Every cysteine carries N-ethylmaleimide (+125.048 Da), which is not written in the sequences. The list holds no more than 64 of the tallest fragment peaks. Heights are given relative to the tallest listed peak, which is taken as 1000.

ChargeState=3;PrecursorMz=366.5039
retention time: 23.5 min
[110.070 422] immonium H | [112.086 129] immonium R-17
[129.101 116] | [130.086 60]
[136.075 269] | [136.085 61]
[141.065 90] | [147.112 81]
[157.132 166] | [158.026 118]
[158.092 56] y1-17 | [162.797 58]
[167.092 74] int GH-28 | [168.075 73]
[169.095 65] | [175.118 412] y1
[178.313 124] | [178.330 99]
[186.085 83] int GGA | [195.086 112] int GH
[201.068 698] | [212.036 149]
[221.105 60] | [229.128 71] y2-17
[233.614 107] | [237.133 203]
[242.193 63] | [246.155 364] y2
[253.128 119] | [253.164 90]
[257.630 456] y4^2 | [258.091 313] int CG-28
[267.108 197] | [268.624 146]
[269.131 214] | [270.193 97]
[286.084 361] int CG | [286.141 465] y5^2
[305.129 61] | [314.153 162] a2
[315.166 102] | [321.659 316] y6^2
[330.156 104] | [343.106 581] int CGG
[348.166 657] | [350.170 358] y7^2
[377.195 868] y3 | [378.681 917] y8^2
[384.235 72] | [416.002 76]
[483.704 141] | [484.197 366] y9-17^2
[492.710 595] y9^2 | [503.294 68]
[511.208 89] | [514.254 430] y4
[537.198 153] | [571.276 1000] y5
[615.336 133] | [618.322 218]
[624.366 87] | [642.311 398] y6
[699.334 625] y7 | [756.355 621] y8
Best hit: ICGGAGHMAR
Conf.: 0.99
Alternative assignments: none in contention
PTMs: only the fixed ones
Chemical formula: C44H72N16O13S2
Monoisotopic mass: 1096.4906 Da
Error: -0.7 ppm
Share of listed intensity explained: 66%
Backbone bonds with an ion: 9 of 9
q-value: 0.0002

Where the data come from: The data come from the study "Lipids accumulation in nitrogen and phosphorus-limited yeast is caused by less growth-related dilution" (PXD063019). The study covers Yarrowia lipolytica and Rhodotorula toruloides. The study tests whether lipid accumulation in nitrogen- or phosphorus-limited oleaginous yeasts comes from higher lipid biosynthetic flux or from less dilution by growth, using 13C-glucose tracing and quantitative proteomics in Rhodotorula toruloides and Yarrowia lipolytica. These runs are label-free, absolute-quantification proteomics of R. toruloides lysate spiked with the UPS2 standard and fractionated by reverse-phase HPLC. The sample: strain: IFO0880; material: cells; method: label-free data-dependent acquisition, Orbitrap Fusion Lumos. The digesting enzyme was trypsin. The data were collected using HCD fragmentation.